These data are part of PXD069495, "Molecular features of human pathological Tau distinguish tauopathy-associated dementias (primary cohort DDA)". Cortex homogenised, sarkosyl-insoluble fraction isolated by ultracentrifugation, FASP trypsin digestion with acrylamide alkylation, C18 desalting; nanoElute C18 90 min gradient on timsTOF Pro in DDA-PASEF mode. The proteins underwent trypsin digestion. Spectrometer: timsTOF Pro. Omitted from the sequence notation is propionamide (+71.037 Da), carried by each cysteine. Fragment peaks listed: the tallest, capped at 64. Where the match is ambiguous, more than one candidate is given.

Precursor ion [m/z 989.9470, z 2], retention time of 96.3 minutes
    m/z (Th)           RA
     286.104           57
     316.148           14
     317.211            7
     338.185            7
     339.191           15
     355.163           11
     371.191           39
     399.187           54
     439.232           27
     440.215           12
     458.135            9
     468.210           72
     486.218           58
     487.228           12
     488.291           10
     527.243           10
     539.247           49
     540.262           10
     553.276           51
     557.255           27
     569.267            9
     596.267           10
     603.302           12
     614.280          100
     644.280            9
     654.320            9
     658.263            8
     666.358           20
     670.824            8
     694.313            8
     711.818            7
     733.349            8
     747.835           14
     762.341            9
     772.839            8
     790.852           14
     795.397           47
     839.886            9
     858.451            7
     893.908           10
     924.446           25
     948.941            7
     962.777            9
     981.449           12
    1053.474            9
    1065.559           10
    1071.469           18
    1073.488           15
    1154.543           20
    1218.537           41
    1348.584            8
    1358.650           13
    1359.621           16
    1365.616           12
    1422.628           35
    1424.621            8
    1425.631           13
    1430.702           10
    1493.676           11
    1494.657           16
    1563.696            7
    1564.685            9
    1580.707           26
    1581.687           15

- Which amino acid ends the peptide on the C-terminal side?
  It is arginine (R).

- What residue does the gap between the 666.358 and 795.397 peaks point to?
  The observed gap, 129.039, agrees with the residue mass of glutamate (E), 129.043.

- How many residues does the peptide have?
  Its length is 17 residues.

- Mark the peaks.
  338.185 (y2 +YR) | 439.232 (y3 +T) | 553.276 (y4 +N) | 666.358 (y5 +L) | 795.397 (y6 +E) | 924.446 (y7 +E) | 1071.469 (y8 +M(+15.99)) | 1218.537 (y9 +F) | 1365.616 (y10 +F) | 1422.628 (y11 +G) | 711.818 (y11^2) | 1493.676 (y12 +A) | 1580.707 (y13 +S) | 790.852 (y13^2) | 286.104 (b3 +(+42.01)-AGD) | 399.187 (b4 +L) | 486.218 (b5 +S) | 557.255 (b6 +A) | 614.280 (b7 +G) | 1053.474 (y8-H2O) | 527.243 (y8-H2O^2) | 1154.543 (y9-CH4SO) | 1348.584 (y10-NH3) | 1563.696 (y13-NH3) | 468.210 (b5-H2O) | 539.247 (b6-H2O) | 596.267 (b7-H2O) | 371.191 (a4) | 981.449 (p-NH3^2) | 316.148 (internal DLS)

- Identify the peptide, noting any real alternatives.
  (+42.01)-AGDLSAGFFM(+15.99)EELNTYR - 99%